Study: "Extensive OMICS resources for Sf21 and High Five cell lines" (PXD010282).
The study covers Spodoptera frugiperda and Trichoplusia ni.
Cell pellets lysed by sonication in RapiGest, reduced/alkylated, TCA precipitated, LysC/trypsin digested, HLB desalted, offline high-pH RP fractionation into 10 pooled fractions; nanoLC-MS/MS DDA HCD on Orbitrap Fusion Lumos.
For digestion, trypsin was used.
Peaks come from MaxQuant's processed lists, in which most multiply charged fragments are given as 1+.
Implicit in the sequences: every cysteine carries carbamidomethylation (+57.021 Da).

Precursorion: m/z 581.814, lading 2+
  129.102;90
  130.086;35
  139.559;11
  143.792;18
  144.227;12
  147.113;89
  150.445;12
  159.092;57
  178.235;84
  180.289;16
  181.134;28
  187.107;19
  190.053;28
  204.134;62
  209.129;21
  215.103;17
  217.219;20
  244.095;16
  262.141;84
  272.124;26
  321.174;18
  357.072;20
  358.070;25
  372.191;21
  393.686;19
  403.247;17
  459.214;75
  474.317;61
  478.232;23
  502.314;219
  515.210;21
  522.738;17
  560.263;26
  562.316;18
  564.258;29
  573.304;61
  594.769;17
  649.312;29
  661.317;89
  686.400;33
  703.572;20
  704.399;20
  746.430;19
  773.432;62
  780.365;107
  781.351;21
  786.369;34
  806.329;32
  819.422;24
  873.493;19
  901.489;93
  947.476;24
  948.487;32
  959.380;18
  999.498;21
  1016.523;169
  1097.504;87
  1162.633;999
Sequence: RVFVPSSQDK
Conf.: 99%
Molecular formula: C51H83N15O16; Calculated monoisotopic mass: 1161.6142 Da; Cleavages seen: 6 of 9; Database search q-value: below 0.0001; Protein match: Uncharacterized protein LOC113507671 (LOC113507671, A0A7E5WZR1); Position in protein: 220-229; Species: Trichoplusia ni; Observed mass: 1161.613 Da
Annotation:
  129.102;90 [y(1)-H2O]
  130.086;35 [y(1)-NH3]
  139.559;11 [unassigned]
  143.792;18 [unassigned]
  144.227;12 [unassigned]
  147.113;89 [y(1)]
  150.445;12 [unassigned]
  159.092;57 [unassigned]
  178.235;84 [unassigned]
  180.289;16 [unassigned]
  181.134;28 [unassigned]
  187.107;19 [unassigned]
  190.053;28 [unassigned]
  204.134;62 [unassigned]
  209.129;21 [unassigned]
  215.103;17 [unassigned]
  217.219;20 [unassigned]
  244.095;16 [unassigned]
  262.141;84 [y(2)]
  272.124;26 [int. PSS]
  321.174;18 [unassigned]
  357.072;20 [unassigned]
  358.070;25 [unassigned]
  372.191;21 [y(3)-H2O]
  393.686;19 [unassigned]
  403.247;17 [b(3)]
  459.214;75 [unassigned]
  474.317;61 [a(4)]
  478.232;23 [unassigned]
  502.314;219 [b(4)]
  515.210;21 [int. PSSQD]
  522.738;17 [unassigned]
  560.263;26 [unassigned]
  562.316;18 [unassigned]
  564.258;29 [unassigned]
  573.304;61 [precursor-NH3(2+)]
  594.769;17 [unassigned]
  649.312;29 [unassigned]
  661.317;89 [y(6)]
  686.400;33 [b(6)]
  703.572;20 [unassigned]
  704.399;20 [unassigned]
  746.430;19 [unassigned]
  773.432;62 [b(7)]
  780.365;107 [unassigned]
  781.351;21 [unassigned]
  786.369;34 [unassigned]
  806.329;32 [unassigned]
  819.422;24 [unassigned]
  873.493;19 [a(8)]
  901.489;93 [b(8)]
  947.476;24 [unassigned]
  948.487;32 [unassigned]
  959.380;18 [unassigned]
  999.498;21 [b(9)-NH3]
  1016.523;169 [b(9)]
  1097.504;87 [unassigned]
  1162.633;999 [unassigned]